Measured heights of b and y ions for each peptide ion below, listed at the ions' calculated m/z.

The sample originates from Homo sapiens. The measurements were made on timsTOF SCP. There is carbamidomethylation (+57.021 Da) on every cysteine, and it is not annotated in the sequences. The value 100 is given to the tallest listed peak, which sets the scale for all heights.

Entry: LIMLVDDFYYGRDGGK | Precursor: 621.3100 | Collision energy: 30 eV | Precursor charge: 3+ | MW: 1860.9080
idx                   Peak m/z              relative abundance    ion
=======================================================================================
1                     227.175               84                    b2+
2                     358.216               100                   b3+
3                     589.305               60                    y6+
4                     646.781               79                    y11++
5                     696.315               81                    y12++
6                     752.369               50                    y7+
7                     752.857               82                    y13++
8                     818.377               56                    y14++
9                     915.432               31                    y8+
10                    1062.500              32                    y9+
11                    1177.527              38                    y10+
12                    1292.554              36                    y11+
13                    1391.623              32                    y12+

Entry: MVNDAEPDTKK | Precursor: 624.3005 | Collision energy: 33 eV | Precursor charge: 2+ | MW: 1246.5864
idx                   Peak m/z              relative abundance    ion
=======================================================================================
1                     345.159               68                    b3+
2                     376.255               42                    y3+
3                     460.186               31                    b4+
4                     531.223               43                    b5+
5                     588.335               100                   y5+
6                     660.266               35                    b6+
7                     717.378               68                    y6+
8                     788.415               40                    y7+
9                     872.345               18                    b8+
10                    903.442               31                    y8+
11                    1017.485              71                    y9+
12                    1116.553              35                    y10+

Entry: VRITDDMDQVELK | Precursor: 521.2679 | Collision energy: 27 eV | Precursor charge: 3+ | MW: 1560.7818
idx                   Peak m/z              relative abundance    ion
=======================================================================================
1                     256.177               28                    b2+
2                     366.200               60                    y6++
3                     389.239               60                    y3+
4                     488.308               86                    y4+
5                     537.748               73                    b9++
6                     585.336               41                    b5+
7                     616.366               51                    y5+
8                     700.362               57                    b6+
9                     731.393               100                   y6+
10                    731.864               30                    y12++
11                    831.403               54                    b7+
12                    946.430               48                    b8+
13                    1074.488              44                    b9+